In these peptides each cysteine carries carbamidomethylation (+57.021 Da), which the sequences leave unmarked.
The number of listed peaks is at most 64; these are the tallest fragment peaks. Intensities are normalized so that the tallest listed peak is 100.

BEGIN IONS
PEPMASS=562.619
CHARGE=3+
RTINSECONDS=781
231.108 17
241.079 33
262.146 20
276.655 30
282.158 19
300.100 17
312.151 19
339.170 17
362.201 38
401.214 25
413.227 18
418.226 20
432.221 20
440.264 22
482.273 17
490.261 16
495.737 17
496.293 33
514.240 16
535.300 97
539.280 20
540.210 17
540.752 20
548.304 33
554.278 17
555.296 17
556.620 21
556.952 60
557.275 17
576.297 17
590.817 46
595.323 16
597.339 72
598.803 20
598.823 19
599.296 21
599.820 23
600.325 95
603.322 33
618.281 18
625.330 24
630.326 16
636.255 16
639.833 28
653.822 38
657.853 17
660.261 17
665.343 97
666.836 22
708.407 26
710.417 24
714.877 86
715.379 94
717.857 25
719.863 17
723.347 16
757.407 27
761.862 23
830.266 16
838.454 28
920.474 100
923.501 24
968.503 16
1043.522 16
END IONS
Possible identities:
1. QEVMEGVRPVAQAGSK (confidence 90%)
Mods: none; Chemical formula: C70H120N22O24S; Explained intensity: 40%; Backbone bonds with an ion: 7 of 15; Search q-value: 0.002
Peaks accounted for: b2-NH3 (241.079); b3-H2O (339.170); y4 (362.201); y5 (490.261); y11^2 (535.300); b10-H2O^2 (554.278); precursor-H2O^3 (556.620); precursor-NH3^3 (556.952); y12-H2O^2 (590.817); b11^2 (598.803); y12^2 (599.820); b12-H2O^2 (653.822); y13^2 (665.343); y14^2 (714.877); y14^2 isotope (715.379); b14-H2O^2 (717.857); y8 (757.407); b15-NH3^2 (761.862)

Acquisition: Sample conditions: organism: Macaca fascicularis; material: sperm. Digested with trypsin. The data come from timsTOF Pro.